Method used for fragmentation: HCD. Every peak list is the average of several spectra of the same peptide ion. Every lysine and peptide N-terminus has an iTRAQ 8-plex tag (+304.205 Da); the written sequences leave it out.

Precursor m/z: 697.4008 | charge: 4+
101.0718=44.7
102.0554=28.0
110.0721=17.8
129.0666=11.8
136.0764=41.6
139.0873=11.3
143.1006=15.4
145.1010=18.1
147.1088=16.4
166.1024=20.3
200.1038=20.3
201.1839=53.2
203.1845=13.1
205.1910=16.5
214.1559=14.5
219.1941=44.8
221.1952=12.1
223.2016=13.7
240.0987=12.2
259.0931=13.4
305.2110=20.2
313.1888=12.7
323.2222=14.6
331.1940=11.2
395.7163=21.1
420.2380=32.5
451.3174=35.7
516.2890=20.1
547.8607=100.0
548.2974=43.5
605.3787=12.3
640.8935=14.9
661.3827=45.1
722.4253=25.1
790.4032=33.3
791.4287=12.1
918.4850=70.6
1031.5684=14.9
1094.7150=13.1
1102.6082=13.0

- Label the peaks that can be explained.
  * 451.3174 = y1
* 1094.7150 = y4
* 547.8607 = y4++
* 605.3787 = y5++
* 640.8935 = y6++
* 722.4253 = y7++
* 420.2380 = b1
* 548.2974 = b2
* 661.3827 = b3
* 918.4850 = b5
* 1031.5684 = b6
* 1102.6082 = b7
* 200.1038 = AQ internal
* 313.1888 = QLA internal
* 101.0718 = Imm-Q
* 102.0554 = Imm-E
* 136.0764 = Imm-Y
* 305.2110 = whole tag

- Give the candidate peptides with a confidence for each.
  DQLEQLAQLYADPNKK [99%]

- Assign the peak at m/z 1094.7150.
  m/z: 1094.7150 | Ion: y4 | Description: the last 4 residues (PNKK), charge 1+

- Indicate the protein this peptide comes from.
  Periplasmic nitrate reductase (napA, P33937), residues 350 to 365.

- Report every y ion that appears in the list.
  y1, y4, y5, y6 and y7.